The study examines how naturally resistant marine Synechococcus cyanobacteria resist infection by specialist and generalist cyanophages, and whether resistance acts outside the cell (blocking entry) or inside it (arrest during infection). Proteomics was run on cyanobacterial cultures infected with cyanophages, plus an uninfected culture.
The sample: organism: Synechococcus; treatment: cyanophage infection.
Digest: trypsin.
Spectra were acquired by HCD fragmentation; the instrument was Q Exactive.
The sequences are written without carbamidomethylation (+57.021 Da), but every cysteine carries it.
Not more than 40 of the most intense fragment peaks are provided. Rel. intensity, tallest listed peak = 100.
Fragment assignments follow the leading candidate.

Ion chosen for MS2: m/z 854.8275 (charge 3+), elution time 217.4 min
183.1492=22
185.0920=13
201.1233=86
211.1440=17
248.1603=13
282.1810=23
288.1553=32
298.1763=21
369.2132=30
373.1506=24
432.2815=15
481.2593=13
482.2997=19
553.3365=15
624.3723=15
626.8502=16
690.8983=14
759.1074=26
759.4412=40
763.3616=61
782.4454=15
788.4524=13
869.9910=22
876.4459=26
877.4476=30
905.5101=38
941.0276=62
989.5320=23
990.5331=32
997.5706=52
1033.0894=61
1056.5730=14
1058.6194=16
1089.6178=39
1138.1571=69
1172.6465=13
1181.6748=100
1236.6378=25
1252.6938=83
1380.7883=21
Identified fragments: int PL-28 183.1492, int SP 185.0920, b2 201.1233, int PL 211.1440, y2 248.1603, int PLA 282.1810, b3 288.1553, int SPL 298.1763, int SPLA 369.2132, y4 432.2815, y11^2 626.8502, y12^2 690.8983, y22^3 759.1074, y22^3 M+1 759.4412, y16^2 869.9910, y17^2 905.5101, y18^2 941.0276, y19^2 997.5706, y20^2 1033.0894, y9 1056.5730, y22^2 1138.1571, y23^2 1181.6748, y11 1252.6938, y12 1380.7883
Proposed peptide: TVSPLALAASSAIKPVTFNYVALTK
Confidence: 99%
Modifications: none
Chemical formula: C119H196N28O34
Intensity explained: 70%
Cleavages seen: 12 of 24
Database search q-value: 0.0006
Measured neutral mass: 2561.461 Da